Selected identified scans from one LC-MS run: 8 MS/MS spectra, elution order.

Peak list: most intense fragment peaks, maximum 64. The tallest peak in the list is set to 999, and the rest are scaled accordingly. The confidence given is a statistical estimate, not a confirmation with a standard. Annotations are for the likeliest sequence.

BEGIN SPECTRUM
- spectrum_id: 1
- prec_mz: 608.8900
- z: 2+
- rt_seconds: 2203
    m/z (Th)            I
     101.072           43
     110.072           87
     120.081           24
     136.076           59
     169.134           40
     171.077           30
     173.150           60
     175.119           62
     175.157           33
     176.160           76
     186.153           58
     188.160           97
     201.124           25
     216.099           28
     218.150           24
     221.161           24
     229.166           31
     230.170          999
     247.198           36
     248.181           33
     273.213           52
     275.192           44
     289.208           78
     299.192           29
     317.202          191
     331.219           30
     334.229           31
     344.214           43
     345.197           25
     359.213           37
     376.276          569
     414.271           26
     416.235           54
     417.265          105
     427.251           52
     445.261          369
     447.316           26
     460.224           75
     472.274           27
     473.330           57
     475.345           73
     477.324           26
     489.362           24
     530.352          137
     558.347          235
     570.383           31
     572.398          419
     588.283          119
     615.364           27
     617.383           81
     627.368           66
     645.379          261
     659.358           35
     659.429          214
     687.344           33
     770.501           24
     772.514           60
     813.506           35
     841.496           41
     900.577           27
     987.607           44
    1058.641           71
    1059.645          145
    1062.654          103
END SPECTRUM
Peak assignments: 101.072 [immonium Q], 201.124 [internal LS], 230.170 [intact tag], 289.208 [a1], 317.202 [b1], 376.276 [y1], 417.265 [a2], 427.251 [b2-H2O], 445.261 [b2], 475.345 [y2], 530.352 [a3], 558.347 [b3], 572.398 [y3], 617.383 [a4], 627.368 [b4-H2O], 645.379 [b4], 659.429 [y4], 772.514 [y5], 813.506 [a6], 841.496 [b6], 900.577 [y6]
Shortlist:
* (+229.16)-SQLSPVK(+229.16) (prob. 99%)
Formula: C49[13C]8H99N11[15N]2O15; Monoisotopic mass: 1215.7593 Da; Error: +5.1 ppm; Matched intensity: 67%; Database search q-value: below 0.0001; Precursor neutral mass: 1215.765 Da; Residues whose order the peaks leave open: none

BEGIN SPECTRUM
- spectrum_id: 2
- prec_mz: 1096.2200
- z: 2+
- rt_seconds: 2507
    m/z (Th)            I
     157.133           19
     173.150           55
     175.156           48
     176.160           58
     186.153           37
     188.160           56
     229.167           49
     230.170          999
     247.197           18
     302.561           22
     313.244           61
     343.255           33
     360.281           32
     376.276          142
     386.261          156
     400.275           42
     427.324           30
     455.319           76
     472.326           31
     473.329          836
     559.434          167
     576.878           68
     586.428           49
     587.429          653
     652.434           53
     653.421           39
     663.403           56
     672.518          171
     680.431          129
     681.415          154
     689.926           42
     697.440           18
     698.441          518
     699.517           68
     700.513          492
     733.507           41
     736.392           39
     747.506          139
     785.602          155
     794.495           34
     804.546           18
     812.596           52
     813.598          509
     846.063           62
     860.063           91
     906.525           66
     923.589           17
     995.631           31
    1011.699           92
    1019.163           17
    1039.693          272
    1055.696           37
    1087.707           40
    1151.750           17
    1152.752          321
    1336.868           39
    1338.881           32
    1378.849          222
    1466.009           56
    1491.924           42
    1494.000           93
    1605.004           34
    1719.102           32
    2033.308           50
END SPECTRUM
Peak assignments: 230.170 [intact tag], 376.276 [y1], 455.319 [y2-H2O], 473.329 [y2], 559.434 [a1], 576.878 [y6²⁺], 587.429 [b1], 672.518 [a2], 680.431 [y4-H2O], 681.415 [y4-NH3], 689.926 [y8²⁺], 698.441 [y4], 700.513 [b2], 747.506 [b7²⁺], 785.602 [a3], 794.495 [y10-NH3²⁺], 813.598 [b3], 860.063 [b9²⁺], 906.525 [internal PEPK(+229.16)PQ], 1011.699 [a5], 1039.693 [b5], 1055.696 [y5], 1087.707 [parent-NH3²⁺], 1152.752 [y6], 1378.849 [y8], 1466.009 [a7], 1491.924 [y9], 1494.000 [b7], 1605.004 [y10], 1719.102 [b9]
Shortlist:
* (+229.16)-K(+229.16)LLPEPK(+229.16)PQPK(+229.16) (prob. 99%)
Formula: C92[13C]16H183N19[15N]4O23; Monoisotopic mass: 2190.4275 Da; Error: -1.0 ppm; Matched intensity: 82%; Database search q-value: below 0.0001; Precursor neutral mass: 2190.425 Da; Residues whose order the peaks leave open: P4-E5, P8-Q9

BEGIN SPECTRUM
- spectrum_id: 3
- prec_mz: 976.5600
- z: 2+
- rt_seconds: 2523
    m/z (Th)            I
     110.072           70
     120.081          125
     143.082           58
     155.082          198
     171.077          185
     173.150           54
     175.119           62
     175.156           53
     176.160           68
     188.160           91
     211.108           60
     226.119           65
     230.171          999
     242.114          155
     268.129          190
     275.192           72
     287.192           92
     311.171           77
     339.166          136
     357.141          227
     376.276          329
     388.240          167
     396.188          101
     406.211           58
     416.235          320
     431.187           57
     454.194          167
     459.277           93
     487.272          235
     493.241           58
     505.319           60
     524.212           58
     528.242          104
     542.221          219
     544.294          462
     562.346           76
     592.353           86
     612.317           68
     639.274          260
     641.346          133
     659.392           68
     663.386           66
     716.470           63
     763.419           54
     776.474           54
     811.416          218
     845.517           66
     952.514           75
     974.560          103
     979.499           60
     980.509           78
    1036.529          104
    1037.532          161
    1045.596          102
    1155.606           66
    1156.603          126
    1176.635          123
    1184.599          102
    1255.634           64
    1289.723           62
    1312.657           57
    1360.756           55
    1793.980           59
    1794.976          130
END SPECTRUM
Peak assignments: 230.171 [intact tag], 376.276 [y1], 505.319 [y2], 592.353 [y3], 663.386 [y4], 716.470 [b2], 776.474 [y5], 845.517 [b3], 974.560 [b4], 1045.596 [b5], 1176.635 [b6], 1289.723 [b7], 1360.756 [b8]
Shortlist:
* (+229.16)-EK(+229.16)EEAMLASEK(+229.16) (prob. 90%)
Formula: C76[13C]12H149N16[15N]3O27S; Monoisotopic mass: 1951.0905 Da; Error: +7.7 ppm; Matched intensity: 26%; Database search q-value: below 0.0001; Precursor neutral mass: 1951.105 Da; Residues whose order the peaks leave open: E1-K2

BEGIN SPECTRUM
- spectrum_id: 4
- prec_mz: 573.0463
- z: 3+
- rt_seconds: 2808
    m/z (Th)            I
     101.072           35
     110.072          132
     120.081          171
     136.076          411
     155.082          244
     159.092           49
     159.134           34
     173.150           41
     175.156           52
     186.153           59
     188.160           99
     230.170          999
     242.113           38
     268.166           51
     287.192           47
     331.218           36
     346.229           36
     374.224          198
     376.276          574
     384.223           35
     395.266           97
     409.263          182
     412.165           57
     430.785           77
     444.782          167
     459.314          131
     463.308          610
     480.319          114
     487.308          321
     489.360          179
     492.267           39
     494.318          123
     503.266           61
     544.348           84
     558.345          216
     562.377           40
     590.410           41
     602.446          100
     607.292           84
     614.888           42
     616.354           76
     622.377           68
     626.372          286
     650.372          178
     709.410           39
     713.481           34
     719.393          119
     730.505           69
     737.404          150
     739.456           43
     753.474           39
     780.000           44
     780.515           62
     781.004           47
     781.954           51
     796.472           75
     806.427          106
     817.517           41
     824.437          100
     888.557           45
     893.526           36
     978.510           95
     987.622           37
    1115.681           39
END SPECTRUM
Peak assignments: 101.072 [immonium Q], 230.170 [intact tag], 331.218 [b1], 376.276 [y1], 409.263 [b3²⁺], 444.782 [b4²⁺], 489.360 [y2], 494.318 [b5²⁺], 558.345 [b6²⁺], 602.446 [y3], 614.888 [b7²⁺], 713.481 [y4-NH3], 730.505 [y4], 817.517 [b3], 888.557 [b4], 987.622 [b5], 1115.681 [b6]
Shortlist:
* (+229.16)-TK(+229.16)EAVQLLK(+229.16) (prob. 99%)
Formula: C70[13C]12H144N15[15N]3O20; Monoisotopic mass: 1716.1118 Da; Error: +3.1 ppm; Matched intensity: 37%; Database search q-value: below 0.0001; Precursor neutral mass: 1716.117 Da; Residues whose order the peaks leave open: K2-E3

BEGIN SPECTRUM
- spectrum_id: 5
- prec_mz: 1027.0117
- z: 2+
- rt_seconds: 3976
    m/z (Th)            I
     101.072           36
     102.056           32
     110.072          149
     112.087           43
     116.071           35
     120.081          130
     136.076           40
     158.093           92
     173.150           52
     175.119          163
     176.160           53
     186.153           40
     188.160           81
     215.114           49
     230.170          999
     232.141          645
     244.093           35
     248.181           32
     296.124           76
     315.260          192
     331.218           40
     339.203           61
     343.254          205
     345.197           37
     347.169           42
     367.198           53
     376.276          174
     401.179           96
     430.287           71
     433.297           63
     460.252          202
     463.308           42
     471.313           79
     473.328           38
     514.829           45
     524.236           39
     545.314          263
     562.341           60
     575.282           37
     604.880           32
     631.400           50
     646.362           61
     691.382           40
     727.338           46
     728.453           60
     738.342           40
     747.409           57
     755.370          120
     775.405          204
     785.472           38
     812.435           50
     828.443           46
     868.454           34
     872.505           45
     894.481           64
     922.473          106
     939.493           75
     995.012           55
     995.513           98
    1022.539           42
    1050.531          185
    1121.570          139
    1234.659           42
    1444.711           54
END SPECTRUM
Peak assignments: 101.072 [immonium Q], 102.056 [immonium E], 112.087 [immonium R-NH3], 120.081 [immonium F], 158.093 [y1-NH3], 175.119 [y1], 215.114 [y2-NH3], 230.170 [intact tag], 232.141 [y2], 315.260 [a1], 343.254 [b1], 347.169 [y3], 430.287 [b2], 460.252 [y4], 545.314 [b3], 575.282 [y5], 646.362 [b4], 747.409 [a5], 755.370 [y7-CH4SO], 775.405 [b5], 868.454 [y8-CH4SO], 894.481 [a6], 922.473 [b6], 939.493 [y9-CH4SO], 995.012 [parent-CH4SO²⁺], 995.513 [parent-CH4SO²⁺ M+1], 1022.539 [a7], 1050.531 [b7], 1121.570 [b8], 1234.659 [b9], 1444.711 [y13-CH4SO]
Shortlist:
* (+229.16)-ISDTEFQALPM(+15.99)DLDGR (prob. 99%)
Formula: C85[13C]4H142N21[15N]O31S; Monoisotopic mass: 2052.0037 Da; Error: +2.5 ppm; Matched intensity: 71%; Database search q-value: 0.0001; Precursor neutral mass: 2052.009 Da; Residues whose order the peaks leave open: P10-M11

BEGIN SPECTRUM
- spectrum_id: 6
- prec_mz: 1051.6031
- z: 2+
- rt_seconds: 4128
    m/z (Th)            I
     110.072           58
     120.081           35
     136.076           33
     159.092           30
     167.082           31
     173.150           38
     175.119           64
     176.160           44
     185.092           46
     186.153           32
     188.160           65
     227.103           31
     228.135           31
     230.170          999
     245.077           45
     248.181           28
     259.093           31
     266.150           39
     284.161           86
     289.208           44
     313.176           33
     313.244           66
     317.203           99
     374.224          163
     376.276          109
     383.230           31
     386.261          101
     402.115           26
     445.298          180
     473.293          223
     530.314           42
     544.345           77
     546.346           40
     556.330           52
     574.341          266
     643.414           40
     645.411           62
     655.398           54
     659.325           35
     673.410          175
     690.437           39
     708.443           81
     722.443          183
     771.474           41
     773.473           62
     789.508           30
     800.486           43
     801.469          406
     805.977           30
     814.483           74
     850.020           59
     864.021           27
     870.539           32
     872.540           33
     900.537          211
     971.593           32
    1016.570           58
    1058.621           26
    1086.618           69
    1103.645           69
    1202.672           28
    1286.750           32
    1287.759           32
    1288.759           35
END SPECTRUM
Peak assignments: 159.092 [immonium W], 167.082 [internal PS-H2O], 185.092 [internal PS], 228.135 [internal VQ], 230.170 [intact tag], 259.093 [y2-H2O], 266.150 [internal PSV-H2O], 284.161 [internal PSV], 289.208 [a1], 317.203 [b1], 374.224 [b2], 383.230 [internal PSVV], 445.298 [a3], 473.293 [b3], 544.345 [internal WK(+229.16)], 546.346 [a4], 556.330 [b4-H2O], 574.341 [b4], 643.414 [internal VWK(+229.16)], 645.411 [a5], 655.398 [b5-H2O], 659.325 [y6], 673.410 [b5], 722.443 [b9²⁺], 771.474 [internal QVWK(+229.16)], 773.473 [a6], 801.469 [b6], 805.977 [b11-NH3²⁺], 814.483 [b11²⁺], 864.021 [b12²⁺], 872.540 [a7], 900.537 [b7], 1058.621 [a8], 1086.618 [b8], 1202.672 [y8]
Shortlist:
* (+229.16)-SGVTVQVWK(+229.16)PSVVEE (prob. 99%)
Formula: C90[13C]8H158N20[15N]2O28; Monoisotopic mass: 2101.1825 Da; Error: +4.3 ppm; Matched intensity: 74%; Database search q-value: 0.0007; Precursor neutral mass: 2101.192 Da; Residues whose order the peaks leave open: P10-S11, V13-E15

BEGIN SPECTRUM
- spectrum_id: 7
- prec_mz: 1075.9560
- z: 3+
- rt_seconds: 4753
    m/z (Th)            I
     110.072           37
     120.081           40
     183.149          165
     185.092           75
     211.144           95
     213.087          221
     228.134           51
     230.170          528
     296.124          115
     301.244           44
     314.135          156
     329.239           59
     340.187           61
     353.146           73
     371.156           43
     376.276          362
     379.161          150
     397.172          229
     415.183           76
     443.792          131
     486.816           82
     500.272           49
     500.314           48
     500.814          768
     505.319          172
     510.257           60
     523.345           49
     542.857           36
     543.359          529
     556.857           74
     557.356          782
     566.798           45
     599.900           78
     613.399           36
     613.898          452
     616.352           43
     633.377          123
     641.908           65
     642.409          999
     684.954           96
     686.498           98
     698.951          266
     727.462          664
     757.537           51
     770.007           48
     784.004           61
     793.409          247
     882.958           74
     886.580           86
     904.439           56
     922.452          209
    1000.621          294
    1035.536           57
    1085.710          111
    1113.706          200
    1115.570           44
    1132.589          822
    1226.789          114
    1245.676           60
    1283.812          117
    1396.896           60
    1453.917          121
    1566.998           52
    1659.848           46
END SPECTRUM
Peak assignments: 183.149 [internal LP-CO], 185.092 [internal PD-CO], 211.144 [internal LP], 213.087 [internal PD], 228.134 [internal NI], 230.170 [intact tag], 296.124 [internal PDT-H2O], 301.244 [a1], 314.135 [internal PDT], 329.239 [b1], 340.187 [internal PIE], 376.276 [y1], 415.183 [internal PDTT], 443.792 [b4²⁺], 500.814 [b5²⁺], 505.319 [y2], 557.356 [b6²⁺], 566.798 [y7²⁺], 613.898 [b7²⁺], 616.352 [y3-NH3], 633.377 [y3], 642.409 [b8²⁺], 686.498 [b2], 698.951 [b9²⁺], 727.462 [b10²⁺], 757.537 [b3], 784.004 [b11²⁺], 793.409 [y4], 886.580 [b4], 904.439 [y5-H2O], 922.452 [y5], 1000.621 [b5], 1035.536 [y6], 1085.710 [a6], 1113.706 [b6], 1115.570 [y7-NH3], 1132.589 [y7], 1226.789 [b7], 1245.676 [y8], 1283.812 [b8], 1396.896 [b9], 1453.917 [b10], 1566.998 [b11], 1659.848 [y12]
Shortlist:
* (+229.16)-VK(+229.16)AENIIGLGLPDTTIPIEC(+57.02)QEK(+229.16) (prob. 99%)
Formula: C135[13C]12H248N31[15N]3O43S; Monoisotopic mass: 3224.8299 Da; Error: +5.0 ppm; Matched intensity: 83%; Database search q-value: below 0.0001; Precursor neutral mass: 3224.846 Da; Residues whose order the peaks leave open: P12-T15

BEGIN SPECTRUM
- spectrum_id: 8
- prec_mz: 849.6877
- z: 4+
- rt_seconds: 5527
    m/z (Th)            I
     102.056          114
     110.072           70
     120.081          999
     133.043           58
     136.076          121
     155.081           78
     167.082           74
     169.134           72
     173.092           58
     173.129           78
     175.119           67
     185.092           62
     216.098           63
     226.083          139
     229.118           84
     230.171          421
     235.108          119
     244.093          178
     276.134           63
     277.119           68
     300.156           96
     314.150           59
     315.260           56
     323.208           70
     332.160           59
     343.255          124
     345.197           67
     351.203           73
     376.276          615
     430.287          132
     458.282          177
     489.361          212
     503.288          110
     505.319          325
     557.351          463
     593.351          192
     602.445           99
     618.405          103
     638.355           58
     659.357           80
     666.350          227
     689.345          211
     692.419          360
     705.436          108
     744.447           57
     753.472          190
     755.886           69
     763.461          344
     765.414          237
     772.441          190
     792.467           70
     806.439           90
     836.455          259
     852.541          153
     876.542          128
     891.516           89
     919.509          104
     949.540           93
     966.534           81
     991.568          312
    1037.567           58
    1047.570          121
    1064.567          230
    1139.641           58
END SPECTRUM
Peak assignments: 102.056 [immonium E], 120.081 [immonium F], 133.043 [immonium C(cam)], 230.171 [intact tag], 345.197 [b1], 351.203 [internal PGPV], 376.276 [y1], 430.287 [a2], 458.282 [b2], 489.361 [y2], 557.351 [b3], 602.445 [y3], 753.472 [b5], 852.541 [b6], 891.516 [y5], 1139.641 [y7]
Shortlist:
* (+229.16)-DLVPVVFPGPVSQEDC(+57.02)C(+57.02)QFTC(+57.02)ELLK(+229.16) (prob. 90%)
Formula: C145[13C]8H241N33[15N]2O45S3; Monoisotopic mass: 3394.7017 Da; Error: +5.9 ppm; Matched intensity: 39%; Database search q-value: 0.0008; Precursor neutral mass: 3394.722 Da; Residues whose order the peaks leave open: P4-V5, F7-Q18, F19-T20, C21-E22

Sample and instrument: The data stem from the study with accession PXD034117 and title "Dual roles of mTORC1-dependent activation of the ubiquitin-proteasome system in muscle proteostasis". organism=Mus musculus. Proteolytic enzyme: trypsin. Instrument | Q Exactive HF.